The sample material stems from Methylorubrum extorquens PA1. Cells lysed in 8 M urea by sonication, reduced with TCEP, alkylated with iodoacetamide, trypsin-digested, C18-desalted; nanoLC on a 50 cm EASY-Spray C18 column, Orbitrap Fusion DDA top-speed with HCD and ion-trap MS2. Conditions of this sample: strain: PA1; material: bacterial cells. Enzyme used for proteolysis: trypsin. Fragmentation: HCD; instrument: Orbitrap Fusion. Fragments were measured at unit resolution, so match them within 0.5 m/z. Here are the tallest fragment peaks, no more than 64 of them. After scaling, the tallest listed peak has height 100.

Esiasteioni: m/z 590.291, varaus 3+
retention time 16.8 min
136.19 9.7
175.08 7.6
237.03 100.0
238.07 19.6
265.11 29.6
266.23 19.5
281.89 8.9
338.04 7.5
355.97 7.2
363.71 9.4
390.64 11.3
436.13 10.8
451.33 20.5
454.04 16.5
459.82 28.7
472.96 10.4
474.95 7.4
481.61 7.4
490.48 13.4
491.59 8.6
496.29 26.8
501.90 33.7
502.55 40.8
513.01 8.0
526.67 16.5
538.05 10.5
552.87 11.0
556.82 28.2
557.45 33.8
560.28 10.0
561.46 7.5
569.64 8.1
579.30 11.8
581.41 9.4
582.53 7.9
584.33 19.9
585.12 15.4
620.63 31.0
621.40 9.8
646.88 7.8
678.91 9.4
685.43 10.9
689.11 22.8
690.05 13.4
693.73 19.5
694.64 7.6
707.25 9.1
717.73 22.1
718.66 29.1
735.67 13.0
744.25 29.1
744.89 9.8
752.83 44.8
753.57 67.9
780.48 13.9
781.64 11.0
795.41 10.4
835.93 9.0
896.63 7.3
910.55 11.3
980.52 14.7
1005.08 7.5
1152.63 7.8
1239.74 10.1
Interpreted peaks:
136.19	Imm-Y
175.08	y1
237.03	a2
265.11	b2
451.33	y3
459.82	y12(3+)
502.55	y14(3+)
556.82	y15(3+)
579.30	y4
584.33	prec-H2O(3+)
620.63	y11(2+)
689.11	y12(2+)
717.73	y13(2+)
752.83	y14(2+)
780.48	y6
980.52	y8
1152.63	y10
1239.74	y11
Interpretation: TYAGHSTAAESNKLYR
Reliability: 99%
Other contenders: none found
Molecular formula: C76H117N23O26; Bonds covered: 11 of 15; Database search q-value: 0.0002; Protein: Protein meaA (KEC54_01200, A0AAX3WFR7); Protein positions: 20-35; Organism: Methylorubrum extorquens; Neutral mass: 1767.851 Da; Order not shown by the fragments: T7-A8, A9-E10, S11-N12, L14-Y15